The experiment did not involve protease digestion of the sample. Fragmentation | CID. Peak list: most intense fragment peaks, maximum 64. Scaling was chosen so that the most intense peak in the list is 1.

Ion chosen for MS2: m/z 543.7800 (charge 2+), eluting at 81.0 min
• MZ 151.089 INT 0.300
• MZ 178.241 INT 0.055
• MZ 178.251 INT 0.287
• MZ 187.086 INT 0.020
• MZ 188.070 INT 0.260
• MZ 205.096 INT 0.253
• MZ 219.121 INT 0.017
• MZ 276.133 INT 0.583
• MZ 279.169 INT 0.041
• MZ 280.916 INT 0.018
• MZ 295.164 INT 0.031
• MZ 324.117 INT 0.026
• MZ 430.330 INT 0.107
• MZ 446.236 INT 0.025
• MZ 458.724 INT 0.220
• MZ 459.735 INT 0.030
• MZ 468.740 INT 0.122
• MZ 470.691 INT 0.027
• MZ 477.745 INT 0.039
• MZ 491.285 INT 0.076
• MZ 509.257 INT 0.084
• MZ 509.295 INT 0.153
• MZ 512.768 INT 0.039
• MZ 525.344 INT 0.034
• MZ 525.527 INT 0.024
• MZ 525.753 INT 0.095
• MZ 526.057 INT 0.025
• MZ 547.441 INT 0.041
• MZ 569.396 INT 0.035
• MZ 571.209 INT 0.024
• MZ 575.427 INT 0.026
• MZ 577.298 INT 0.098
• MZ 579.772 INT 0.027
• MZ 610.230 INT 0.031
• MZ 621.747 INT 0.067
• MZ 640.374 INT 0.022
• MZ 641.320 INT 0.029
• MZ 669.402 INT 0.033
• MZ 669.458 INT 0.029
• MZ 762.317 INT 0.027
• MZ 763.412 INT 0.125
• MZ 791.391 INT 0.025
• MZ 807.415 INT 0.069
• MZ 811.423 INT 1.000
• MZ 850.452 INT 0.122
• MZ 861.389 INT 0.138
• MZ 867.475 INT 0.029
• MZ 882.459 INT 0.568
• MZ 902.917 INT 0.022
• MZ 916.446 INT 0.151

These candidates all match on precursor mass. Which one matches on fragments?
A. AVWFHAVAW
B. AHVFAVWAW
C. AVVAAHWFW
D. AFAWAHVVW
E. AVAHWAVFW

The answer is A. For the b and y ions, the match counts are 8 for A, 4 for B, 4 for C, 2 for D and 4 for E.

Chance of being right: 0.95
Fragment assignments: 205.096 -> y1; 276.133 -> y2; 446.236 -> y4; 916.446 -> y7; 458.724 -> y7^2+; 641.320 -> b5; 811.423 -> b7; 882.459 -> b8; 187.086 -> y1-18